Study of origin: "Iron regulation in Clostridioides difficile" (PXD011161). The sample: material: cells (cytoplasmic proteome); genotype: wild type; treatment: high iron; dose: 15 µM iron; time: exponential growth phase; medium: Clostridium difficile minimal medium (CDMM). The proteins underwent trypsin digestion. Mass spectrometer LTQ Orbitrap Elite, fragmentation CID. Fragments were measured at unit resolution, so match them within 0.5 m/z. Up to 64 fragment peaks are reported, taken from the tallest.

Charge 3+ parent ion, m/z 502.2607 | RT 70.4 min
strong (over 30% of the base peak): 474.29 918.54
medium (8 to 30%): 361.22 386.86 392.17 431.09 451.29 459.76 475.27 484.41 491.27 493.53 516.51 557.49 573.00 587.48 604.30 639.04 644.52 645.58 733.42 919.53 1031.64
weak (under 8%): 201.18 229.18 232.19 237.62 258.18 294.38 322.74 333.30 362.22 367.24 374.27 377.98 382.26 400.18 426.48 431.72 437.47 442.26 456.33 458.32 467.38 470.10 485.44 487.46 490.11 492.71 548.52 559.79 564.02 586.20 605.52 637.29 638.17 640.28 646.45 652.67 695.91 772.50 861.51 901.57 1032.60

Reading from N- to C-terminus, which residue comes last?
Arginine (R).

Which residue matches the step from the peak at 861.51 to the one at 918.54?
The match is glycine (G): gap 57.03, residue mass 57.02.

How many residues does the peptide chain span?
Residues: 13.

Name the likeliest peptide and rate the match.
DLM[Dioxidation]VLEQGIIEGR (0.90)

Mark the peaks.
y2 (232.19), y3 (361.22), y4 (474.29), y5 (587.48), y6 (644.52), y6 2+ (322.74), y7 (772.50), y7 2+ (386.86), y8 (901.57), y10 2+ (557.49), y11 2+ (639.04), b2 (229.18), b3 (392.17), b4 (491.27), b5 (604.30), b6 (733.42), b6 2+ (367.24), b7 (861.51), b7 2+ (431.09), b8 (918.54), b8 2+ (459.76), b9 (1031.64), b9 2+ (516.51), b10 2+ (573.00), y4-H2O (456.33), b3-H2O (374.27), a2 (201.18), y3 13C (362.22), y4 13C (475.27), y6 13C (645.58), b8 13C (919.53), b9 13C (1032.60)

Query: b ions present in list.
b2, b3, b4, b5, b6, b7, b8, b9 and b10.

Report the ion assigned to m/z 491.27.
The ion at m/z 491.27 is b4, corresponding to the first 4 residues (DLMV), charge 1+.